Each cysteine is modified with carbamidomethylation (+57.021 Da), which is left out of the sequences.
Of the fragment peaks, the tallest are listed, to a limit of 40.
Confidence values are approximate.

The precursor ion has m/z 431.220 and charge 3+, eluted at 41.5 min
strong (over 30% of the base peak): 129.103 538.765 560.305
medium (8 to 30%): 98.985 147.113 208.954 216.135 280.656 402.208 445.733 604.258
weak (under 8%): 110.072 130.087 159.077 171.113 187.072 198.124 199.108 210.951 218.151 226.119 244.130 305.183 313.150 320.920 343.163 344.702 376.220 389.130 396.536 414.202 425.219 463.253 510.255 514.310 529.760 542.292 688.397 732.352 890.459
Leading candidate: SKGESDKPSASAK
Certainty: 0.99
Molecular formula: C52H90N16O22
Source protein: Eukaryotic translation initiation factor 5B (FUN12, P39730)
Location: 148-160
Neutral mass: 1290.638 Da
Order not shown by the fragments: S5-D6
Peak labels: {"y1-H2O": 129.103, "y1-NH3": 130.087, "y1": 147.113, "SA internal": 159.077, "GE internal": 187.072, "b2-H2O": 198.124, "b2-NH3": 199.108, "b2": 216.135, "y2": 218.151, "DK internal": 244.130, "y6^2": 280.656, "y3": 305.183, "PSAS internal": 343.163, "y7^2": 344.702, "y4": 376.220, "GESD internal": 389.130, "y12^3": 402.208, "PSASA internal": 414.202, "parent-H2O^3": 425.219, "y9^2": 445.733, "y5": 463.253, "y10^2": 510.255, "y11-H2O^2": 529.760, "y11^2": 538.765, "y6-H2O": 542.292, "y6": 560.305, "b6": 604.258, "y7": 688.397, "b7": 732.352, "y9": 890.459}

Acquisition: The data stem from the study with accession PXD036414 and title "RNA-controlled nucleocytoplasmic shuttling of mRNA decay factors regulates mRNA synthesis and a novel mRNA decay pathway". Taxonomy: Saccharomyces cerevisiae. Proteins were subjected to digestion with trypsin. For these measurements the instrument was Q Exactive and fragmentation was done by HCD.